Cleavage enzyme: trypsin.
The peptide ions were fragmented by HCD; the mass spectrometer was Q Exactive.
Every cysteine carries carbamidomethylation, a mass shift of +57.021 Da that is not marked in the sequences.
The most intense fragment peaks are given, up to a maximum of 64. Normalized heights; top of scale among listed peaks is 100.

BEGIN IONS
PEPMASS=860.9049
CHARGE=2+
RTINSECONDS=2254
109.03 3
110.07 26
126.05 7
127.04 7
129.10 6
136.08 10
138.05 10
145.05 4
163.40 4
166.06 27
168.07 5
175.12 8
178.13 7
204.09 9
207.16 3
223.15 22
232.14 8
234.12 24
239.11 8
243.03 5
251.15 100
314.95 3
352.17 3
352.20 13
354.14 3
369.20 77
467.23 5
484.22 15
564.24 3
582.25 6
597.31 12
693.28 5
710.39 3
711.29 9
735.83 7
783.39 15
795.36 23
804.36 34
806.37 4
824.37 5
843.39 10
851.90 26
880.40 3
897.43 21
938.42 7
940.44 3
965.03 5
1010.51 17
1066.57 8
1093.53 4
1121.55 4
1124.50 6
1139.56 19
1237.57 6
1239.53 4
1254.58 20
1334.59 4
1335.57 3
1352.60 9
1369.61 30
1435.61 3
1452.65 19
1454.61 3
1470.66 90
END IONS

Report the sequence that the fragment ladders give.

The precursor ion (m/z 860.9049, charge 2+) has a neutral mass of 1719.795 Da.

Take water plus a proton (19.018) as the start and read the y series from the C-terminus:
y1 175.12: +156.10 = R
y2 232.14: +57.02 = G
y3 369.20: +137.06 = H
y4 484.22: +115.02 = D
y5 597.31: +113.09 = L/I
y6 783.39: +186.08 = W
y7 897.43: +114.04 = N
y8 1010.51: +113.08 = L/I
y9 1139.56: +129.05 = E
y10 1254.58: +115.02 = D
y11 1369.61: +115.03 = D
y12 1470.66: +101.05 = T
Whole peptide (MH+) minus the last y ion: 250.14 = a gap consistent with H + L/I

From a start of one proton (1.007), the b ions read from the N-terminal end:
b2 251.15: +250.14 = a gap consistent with H + L/I
b3 352.20: +101.05 = T
b4 467.23: +115.03 = D
b5 582.25: +115.02 = D
b6 711.29: +129.04 = E
b7 824.37: +113.08 = L/I
b8 938.42: +114.05 = N
b9 1124.50: +186.08 = W
b10 1237.57: +113.07 = L/I
b11 1352.60: +115.03 = D
MH+ - H2O - last b ion: 350.19 = an unassigned stretch

These steps get as far as [gap 250.14]TDDELNWLDHGR, leaving the gaps open. Leu and Ile weigh the same, so both are written L.

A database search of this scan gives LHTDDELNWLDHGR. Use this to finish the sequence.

250.14 Da is LH, whose residues add up to 250.143.
Total: 1719.796 Da calculated, 1719.795 Da from the precursor.

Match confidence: 0.99
Ions assigned: imm. H = 110.07 | y1 = 175.12 | a2 = 223.15 | y2 = 232.14 | internal HT = 239.11 | b2 = 251.15 | y3-NH3 = 352.17 | b3 = 352.20 | internal HTD = 354.14 | y3 = 369.20 | b4 = 467.23 | y4 = 484.22 | b5-H2O = 564.24 | b5 = 582.25 | y5 = 597.31 | b6-H2O = 693.28 | b6 = 711.29 | y12 2+ = 735.83 | y6 = 783.39 | y13-H2O 2+ = 795.36 | y13 2+ = 804.36 | b7-H2O = 806.37 | b7 = 824.37 | precursor-H2O 2+ = 851.90 | y7-NH3 = 880.40 | y7 = 897.43 | b8 = 938.42 | y8 = 1010.51 | y9-H2O = 1121.55 | b9 = 1124.50 | y9 = 1139.56 | b10 = 1237.57 | y10 = 1254.58 | b11-H2O = 1334.59 | b11 = 1352.60 | y11 = 1369.61 | y12-H2O = 1452.65 | y12 = 1470.66